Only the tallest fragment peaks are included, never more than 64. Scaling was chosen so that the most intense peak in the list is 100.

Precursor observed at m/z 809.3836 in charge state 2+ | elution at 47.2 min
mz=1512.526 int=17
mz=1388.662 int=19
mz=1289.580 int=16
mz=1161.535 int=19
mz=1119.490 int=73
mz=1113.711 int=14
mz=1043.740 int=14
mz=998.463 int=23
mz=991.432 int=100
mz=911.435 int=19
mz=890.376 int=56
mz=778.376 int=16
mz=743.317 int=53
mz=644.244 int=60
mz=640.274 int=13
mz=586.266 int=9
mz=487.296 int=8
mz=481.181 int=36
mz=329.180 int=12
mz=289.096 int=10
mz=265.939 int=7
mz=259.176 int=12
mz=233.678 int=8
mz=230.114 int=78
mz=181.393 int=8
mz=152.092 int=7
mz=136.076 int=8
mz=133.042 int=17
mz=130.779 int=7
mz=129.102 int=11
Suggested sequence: TQVQYSGTIDC[Carbamidomethyl]FAK (90%)
Calculated mass: 1616.7505 Da; Share of listed intensity explained: 31%; Bond coverage: 6 of 13; Protein: ADP/ATP translocase (GSPATT00003311001, A0DZ75); Protein positions: 253-266; Measured neutral mass: 1616.753 Da; Order not fixed by the main ion series: T1-Q2, G7-I9, D10-K14
Ions assigned: y_5 640.274; y_8 911.435; y_9 998.463; y_10 1161.535; y_11 1289.580; y_12 1388.662; b_2 230.114; b_3 329.180; y_1-H2O 129.102; immonium C(cam) 133.042; immonium Y 136.076

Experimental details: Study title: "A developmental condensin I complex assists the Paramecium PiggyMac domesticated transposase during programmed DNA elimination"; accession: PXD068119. Source species: Paramecium tetraurelia. Digestion enzyme: trypsin. Measurements were performed with timsTOF Pro 2 as the instrument.